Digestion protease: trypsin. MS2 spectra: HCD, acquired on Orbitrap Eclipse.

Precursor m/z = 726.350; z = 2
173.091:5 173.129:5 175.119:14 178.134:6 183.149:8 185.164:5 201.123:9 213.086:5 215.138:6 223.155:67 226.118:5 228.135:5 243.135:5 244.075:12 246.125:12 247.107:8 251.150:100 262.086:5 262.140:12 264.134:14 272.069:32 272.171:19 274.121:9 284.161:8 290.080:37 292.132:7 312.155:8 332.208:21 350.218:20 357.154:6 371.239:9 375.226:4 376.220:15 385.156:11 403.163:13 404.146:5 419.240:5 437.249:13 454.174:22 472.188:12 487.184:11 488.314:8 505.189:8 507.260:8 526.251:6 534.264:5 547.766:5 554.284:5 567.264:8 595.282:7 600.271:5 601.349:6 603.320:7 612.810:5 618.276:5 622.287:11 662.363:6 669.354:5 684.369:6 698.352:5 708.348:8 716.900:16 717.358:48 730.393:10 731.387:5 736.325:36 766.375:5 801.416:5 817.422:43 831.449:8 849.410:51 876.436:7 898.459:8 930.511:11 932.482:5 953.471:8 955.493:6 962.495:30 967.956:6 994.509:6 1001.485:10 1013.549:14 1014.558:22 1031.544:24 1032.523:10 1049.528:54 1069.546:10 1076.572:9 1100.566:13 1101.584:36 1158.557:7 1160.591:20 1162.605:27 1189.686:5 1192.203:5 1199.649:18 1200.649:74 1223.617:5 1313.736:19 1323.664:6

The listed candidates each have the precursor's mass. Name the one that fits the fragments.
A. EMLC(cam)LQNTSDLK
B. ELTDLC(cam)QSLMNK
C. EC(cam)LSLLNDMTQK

Pick C, EC(cam)LSLLNDMTQK. The matched b and y ions number 1 for A, 1 for B and 10 for C.

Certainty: 0.90
Ion assignments: 376.220 (y3); 507.260 (y4); 622.287 (y5); 736.325 (y6); 849.410 (y7); 962.495 (y8); 1049.528 (y9); 1162.605 (y10); 290.080 (b2); 403.163 (b3); 272.069 (b2-H2O); 385.156 (b3-H2O); 472.188 (b4-H2O); 698.352 (b6-H2O); 262.086 (a2)
Apparently also in the isolation window: QYETLSEMVVPR, charge 2, m/z 726.36; its peaks: 175.119 (y1); 272.171 (y2); 371.239 (y3); 601.349 (y5); 730.393 (y6); 817.422 (y7); 930.511 (y8); 1160.591 (y10); 1323.664 (y11)